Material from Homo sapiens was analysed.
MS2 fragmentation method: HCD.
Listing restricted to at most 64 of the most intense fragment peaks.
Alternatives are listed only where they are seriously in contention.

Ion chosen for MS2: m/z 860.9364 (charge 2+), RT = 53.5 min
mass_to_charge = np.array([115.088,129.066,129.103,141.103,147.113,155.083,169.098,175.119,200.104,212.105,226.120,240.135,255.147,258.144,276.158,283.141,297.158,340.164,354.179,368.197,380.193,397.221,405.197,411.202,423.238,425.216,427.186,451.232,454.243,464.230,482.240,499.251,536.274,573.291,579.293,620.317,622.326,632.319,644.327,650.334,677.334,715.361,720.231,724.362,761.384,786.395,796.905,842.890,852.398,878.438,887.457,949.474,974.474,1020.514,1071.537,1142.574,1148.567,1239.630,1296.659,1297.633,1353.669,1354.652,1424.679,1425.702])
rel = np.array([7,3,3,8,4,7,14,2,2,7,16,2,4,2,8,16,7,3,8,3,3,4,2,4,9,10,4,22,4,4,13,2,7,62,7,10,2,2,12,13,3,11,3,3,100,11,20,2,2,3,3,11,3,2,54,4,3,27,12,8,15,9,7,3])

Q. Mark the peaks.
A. b(2) = 129.066, y(1)-H2O = 129.103, internal AP-CO = 141.103, y(1) = 147.113, internal GP = 155.083, internal AP = 169.098, b(3) = 200.104, internal GGP = 212.105, internal PAG = 226.120, internal AAP = 240.135, y(2)-H2O = 258.144, y(2) = 276.158, internal PAGG = 283.141, b(4) = 297.158, b(5) = 368.197, internal PAGGP = 380.193, a(6) = 397.221, y(3) = 405.197, b(6) = 425.216, internal PAEE = 427.186, internal PAGGPA = 451.232, a(7) = 454.243, b(7)-H2O = 464.230, b(7) = 482.240, internal PSTAAA = 499.251, y(11)²⁺ = 536.274, y(5) = 573.291, b(8) = 579.293, y(13)²⁺ = 620.317, b(9)-H2O = 632.319, y(6) = 644.327, b(9) = 650.334, y(15)²⁺ = 677.334, y(7) = 715.361, y(17)²⁺ = 761.384, y(8) = 786.395, y(18)²⁺ = 796.905, y(9) = 887.457, y(10) = 974.474, y(11) = 1071.537, y(12) = 1142.574, b(15) = 1148.567, y(13) = 1239.630, y(14) = 1296.659, y(15) = 1353.669

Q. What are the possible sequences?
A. GAAPAGGPAPSTAAAPAEEK
Certainty: 99%

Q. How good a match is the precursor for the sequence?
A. The theoretical m/z is 860.9287, which gives an error of +9.0 ppm.